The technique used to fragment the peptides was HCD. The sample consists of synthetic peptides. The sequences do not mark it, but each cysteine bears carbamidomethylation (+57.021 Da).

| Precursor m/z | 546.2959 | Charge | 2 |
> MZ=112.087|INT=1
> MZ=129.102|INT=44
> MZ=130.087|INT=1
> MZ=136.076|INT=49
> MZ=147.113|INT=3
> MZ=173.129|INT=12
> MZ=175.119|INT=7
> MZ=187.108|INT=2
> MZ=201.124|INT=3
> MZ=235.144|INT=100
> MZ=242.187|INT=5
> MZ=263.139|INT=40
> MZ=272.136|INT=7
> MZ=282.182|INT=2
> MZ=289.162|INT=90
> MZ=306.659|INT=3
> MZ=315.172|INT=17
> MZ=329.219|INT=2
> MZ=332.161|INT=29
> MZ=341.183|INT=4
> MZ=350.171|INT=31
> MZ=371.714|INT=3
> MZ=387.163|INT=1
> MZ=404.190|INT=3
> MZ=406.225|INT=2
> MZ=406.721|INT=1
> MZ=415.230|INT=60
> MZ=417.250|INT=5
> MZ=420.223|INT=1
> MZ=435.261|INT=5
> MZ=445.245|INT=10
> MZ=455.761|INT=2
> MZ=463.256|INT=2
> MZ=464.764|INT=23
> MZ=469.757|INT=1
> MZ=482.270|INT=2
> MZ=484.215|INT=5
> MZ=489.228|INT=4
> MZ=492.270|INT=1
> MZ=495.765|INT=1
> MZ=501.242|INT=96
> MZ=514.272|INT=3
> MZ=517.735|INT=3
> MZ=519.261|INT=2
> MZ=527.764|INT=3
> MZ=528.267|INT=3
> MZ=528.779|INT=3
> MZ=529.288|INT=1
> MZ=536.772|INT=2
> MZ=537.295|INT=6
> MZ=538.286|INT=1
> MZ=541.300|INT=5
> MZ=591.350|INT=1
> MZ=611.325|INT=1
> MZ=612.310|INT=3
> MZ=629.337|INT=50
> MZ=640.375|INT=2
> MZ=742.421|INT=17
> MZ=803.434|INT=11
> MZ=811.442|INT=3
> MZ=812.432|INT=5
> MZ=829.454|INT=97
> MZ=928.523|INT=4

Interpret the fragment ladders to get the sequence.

The uncharged mass of the precursor at m/z 546.2959 (2+) is 1090.577 Da.

Beginning at water plus a proton (19.018), read the y ions from the C-terminus:
y1 175.119: +156.101 = R
y2 289.162: +114.043 = N
y3 404.190: +115.028 = D
y4 501.242: +97.052 = P
y5 629.337: +128.095 = K
y6 742.421: +113.084 = L/I
y7 829.454: +87.033 = S
y8 928.523: +99.069 = V
Remainder from the last y ion to MH+: 163.06 = Y

b ladder as read from the N-terminus, with a proton (1.007) as the base:
b2 263.139: +262.132 = a gap, perhaps V + Y
b3 350.171: +87.032 = S
b4 463.256: +113.085 = L/I
b5 591.350: +128.094 = K
b7 803.434: +212.084 = a gap, perhaps D + P
(MH+ - H2O) less the final b ion: 270.14 = a gap, perhaps N + R

Result: YVSIKPDNR, 1090.577 Da (calculated). The masses do not tell L from I, so that choice is not read from the ladders.

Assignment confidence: firm
Matched peaks:
m/z 175.119: y1
m/z 289.162: y2
m/z 404.190: y3
m/z 501.242: y4
m/z 629.337: y5
m/z 315.172: y5 2+
m/z 742.421: y6
m/z 371.714: y6 2+
m/z 829.454: y7
m/z 415.230: y7 2+
m/z 928.523: y8
m/z 464.764: y8 2+
m/z 263.139: b2
m/z 350.171: b3
m/z 463.256: b4
m/z 591.350: b5
m/z 803.434: b7
m/z 272.136: y2-NH3
m/z 387.163: y3-NH3
m/z 484.215: y4-NH3
m/z 611.325: y5-H2O
m/z 612.310: y5-NH3
m/z 306.659: y5-NH3 2+
m/z 811.442: y7-H2O
m/z 812.432: y7-NH3
m/z 406.225: y7-H2O 2+
m/z 406.721: y7-NH3 2+
m/z 455.761: y8-H2O 2+
m/z 332.161: b3-H2O
m/z 445.245: b4-H2O
m/z 235.144: a2
m/z 435.261: a4
m/z 537.295: p-H2O 2+
m/z 173.129: int(SI-CO)
m/z 187.108: int(VS)
m/z 201.124: int(SI)
m/z 242.187: int(IK)
m/z 329.219: int(SIK)
m/z 341.183: int(KPD)
m/z 112.087: imm(R-NH3)
m/z 136.076: imm(Y)